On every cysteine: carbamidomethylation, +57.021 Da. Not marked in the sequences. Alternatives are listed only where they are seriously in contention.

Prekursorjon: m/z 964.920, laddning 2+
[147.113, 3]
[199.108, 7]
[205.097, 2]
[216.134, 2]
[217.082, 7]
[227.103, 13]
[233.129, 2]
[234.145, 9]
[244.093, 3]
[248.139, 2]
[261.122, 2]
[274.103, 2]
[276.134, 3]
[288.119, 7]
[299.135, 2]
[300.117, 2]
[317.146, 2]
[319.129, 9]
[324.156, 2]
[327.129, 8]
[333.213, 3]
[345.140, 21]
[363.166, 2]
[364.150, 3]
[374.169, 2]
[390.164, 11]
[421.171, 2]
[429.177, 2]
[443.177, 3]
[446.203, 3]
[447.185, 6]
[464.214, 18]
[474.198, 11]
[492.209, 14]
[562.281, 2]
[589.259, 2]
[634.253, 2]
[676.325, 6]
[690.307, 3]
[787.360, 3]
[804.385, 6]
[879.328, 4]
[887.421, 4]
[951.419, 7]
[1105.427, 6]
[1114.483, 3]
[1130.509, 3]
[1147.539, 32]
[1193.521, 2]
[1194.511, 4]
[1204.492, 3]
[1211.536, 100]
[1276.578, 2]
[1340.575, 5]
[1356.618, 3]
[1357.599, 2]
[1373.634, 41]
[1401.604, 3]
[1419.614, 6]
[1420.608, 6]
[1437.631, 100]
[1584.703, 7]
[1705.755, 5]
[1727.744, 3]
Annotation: 147.113 y1; 199.108 internal PE-CO; 205.097 internal GF; 216.134 y2-H2O; 217.082 b2; 227.103 internal PE; 233.129 internal PY-CO; 234.145 y2; 244.093 internal DAG; 261.122 internal PY; 276.134 internal AGF; 288.119 b3; 317.146 a4; 324.156 internal PEP; 327.129 b4-H2O; 333.213 y3; 345.140 b4; 374.169 internal FPE; 390.164 internal EPY; 464.214 a5; 474.198 b5-H2O; 492.209 b5; 562.281 y5; 589.259 b6; 634.253 internal PEPYM[+15.9949]; 676.325 y6; 787.360 y7-NH3; 804.385 y7; 887.421 y8-CH4SO; 951.419 y8; 1114.483 y9; 1147.539 y10-CH4SO; 1193.521 y10-H2O; 1194.511 y10-NH3; 1211.536 y10; 1276.578 y11-CH4SO; 1340.575 y11; 1373.634 y12-CH4SO; 1419.614 y12-H2O; 1420.608 y12-NH3; 1437.631 y12; 1584.703 y13
ID: TDAGFPEPYM[+15.9949]QNNDVSK
Assignment confidence: near certain
Close rivals: none found
Modified residues: oxidation on M10
Elemental formula: C82H121N21O31S
Monoisotopic mass: 1927.8258 Da
From protein: Uncharacterized protein (NVIE_1457, A0A060HQ44)
Organism: Nitrososphaera viennensis
Residues whose order the peaks leave open: T1-D2, N13-D14

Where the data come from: Organism: Nitrososphaera viennensis EN76. Sample conditions: strain: EN76; material: membrane fraction; medium: freshwater medium with ammonium chloride and pyruvate; setting: continuous bioreactor culture; extract: n-dodecyl-beta-D-maltoside solubilised membrane proteins, gel bands. The peptides come from proteins digested with trypsin. The experiment used Q Exactive HF as its mass spectrometer. These are deconvoluted peaks, so an ion of higher charge, the precursor included, can appear at its 1+ m/z.